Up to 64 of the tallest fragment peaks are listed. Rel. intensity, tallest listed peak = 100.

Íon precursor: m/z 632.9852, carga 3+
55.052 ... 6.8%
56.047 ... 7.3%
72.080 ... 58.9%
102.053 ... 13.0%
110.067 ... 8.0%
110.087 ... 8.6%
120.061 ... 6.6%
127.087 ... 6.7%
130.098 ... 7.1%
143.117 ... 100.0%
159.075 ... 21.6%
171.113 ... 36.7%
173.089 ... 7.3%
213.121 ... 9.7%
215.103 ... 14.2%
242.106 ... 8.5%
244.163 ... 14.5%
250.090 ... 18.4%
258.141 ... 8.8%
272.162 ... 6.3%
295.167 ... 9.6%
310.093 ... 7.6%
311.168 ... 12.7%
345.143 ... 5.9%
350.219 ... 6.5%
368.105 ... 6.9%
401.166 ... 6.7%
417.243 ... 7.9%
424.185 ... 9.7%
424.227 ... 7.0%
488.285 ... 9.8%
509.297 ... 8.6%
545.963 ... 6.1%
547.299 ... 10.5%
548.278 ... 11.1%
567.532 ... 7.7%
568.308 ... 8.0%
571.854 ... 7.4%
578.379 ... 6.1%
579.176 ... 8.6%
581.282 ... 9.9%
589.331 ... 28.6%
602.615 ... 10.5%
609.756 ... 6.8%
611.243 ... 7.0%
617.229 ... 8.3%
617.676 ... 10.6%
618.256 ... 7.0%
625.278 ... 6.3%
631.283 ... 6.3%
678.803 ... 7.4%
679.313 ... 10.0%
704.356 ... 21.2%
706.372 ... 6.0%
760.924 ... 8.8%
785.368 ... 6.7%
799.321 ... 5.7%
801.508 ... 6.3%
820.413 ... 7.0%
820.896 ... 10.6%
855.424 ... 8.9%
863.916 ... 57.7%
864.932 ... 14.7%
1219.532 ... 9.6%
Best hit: AVSAVIHDDADVDTALER
Confidence: fairly confident
Mods: none
Calculated mass: 1895.9225 Da
Precursor mass error: +5.9 ppm
Intensity explained: 52%
Cleavages seen: 8 of 17
Protein match: 2-amino-3,7-dideoxy-D-threo-hept-6-ulosonate synthase (fbaB, I3R2L2)
Protein positions: 242-259
Taxon: Haloferax mediterranei
Residues whose order the peaks leave open: A1-V2, A4-I6, D8-V12, L16-R18
What each peak is: Imm-V at 72.080 | a2 at 143.117 | internal SA at 159.075 | b2 at 171.113 | internal DV at 215.103 | b3 at 258.141 | y5++ at 295.167 | b4-H2O at 311.168 | internal VIH at 350.219 | internal DADV at 401.166 | y3 at 417.243 | y4 at 488.285 | y5 at 589.331 | y12++ at 678.803 | y6 at 704.356 | y15++ at 820.413 | y16++ at 863.916 | y11 at 1219.532

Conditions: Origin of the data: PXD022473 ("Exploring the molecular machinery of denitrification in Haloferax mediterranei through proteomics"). The biological source of the sample is Haloferax mediterranei ATCC 33500. Sample conditions: strain: R-4 (ATCC 33500); material: membrane fraction (detergent micelles); genotype: wild type; treatment: anaerobic with 50 mM nitrate (denitrifying); time: 6 days anaerobic incubation; medium: 20% salt water with 0.5% yeast extract; extract: Triton X-100 solubilised membrane proteins; method: reversed-phase peptide LC, positive ESI QTOF, Auto MS/MS. Proteins were proteolysed with trypsin. Ions fragmented via CID.